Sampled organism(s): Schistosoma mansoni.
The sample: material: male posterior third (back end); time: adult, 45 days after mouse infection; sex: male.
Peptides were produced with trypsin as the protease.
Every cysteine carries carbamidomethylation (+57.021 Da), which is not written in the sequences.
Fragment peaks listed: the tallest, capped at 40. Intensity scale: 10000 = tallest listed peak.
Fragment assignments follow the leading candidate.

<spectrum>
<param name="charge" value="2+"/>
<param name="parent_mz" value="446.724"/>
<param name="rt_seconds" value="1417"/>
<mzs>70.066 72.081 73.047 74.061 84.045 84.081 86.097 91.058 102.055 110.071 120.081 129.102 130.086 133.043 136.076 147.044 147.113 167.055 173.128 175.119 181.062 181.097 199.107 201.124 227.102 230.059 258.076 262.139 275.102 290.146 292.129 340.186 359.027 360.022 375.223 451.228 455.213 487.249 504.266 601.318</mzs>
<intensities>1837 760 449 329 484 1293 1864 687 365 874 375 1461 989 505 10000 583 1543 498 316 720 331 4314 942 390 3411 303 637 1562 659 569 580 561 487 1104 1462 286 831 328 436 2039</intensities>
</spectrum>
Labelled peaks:
m/z 147.11: y1 +K
m/z 262.14: y2 +D
m/z 375.22: y3 +I
m/z 504.27: y4 +E
m/z 601.32: y5 +P
m/z 292.13: b2 +YQ
m/z 129.10: y1-H2O
m/z 130.09: y1-NH3
m/z 275.10: b2-NH3
m/z 199.11: int PE-CO
m/z 227.10: int PE
m/z 340.19: int PEI
m/z 455.21: int PEID
m/z 70.07: Imm-P
m/z 84.05: Imm-E-H2O
m/z 84.08: Imm-K-NH3
m/z 86.10: Imm-L/I
m/z 102.06: Imm-E
m/z 136.08: Imm-Y
Best hit: YQPEIDK
Confidence in the match: confident, 99%
Alternative assignments: -
Modified residues: none
Chemical formula: C40H61N9O14
Monoisotopic mass: 891.4338 Da
Explained intensity: 69%
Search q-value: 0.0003
Protein match: Reticulon-like protein (A0A3Q0KD50)
Species: Schistosoma mansoni
Precursor neutral mass: 891.433 Da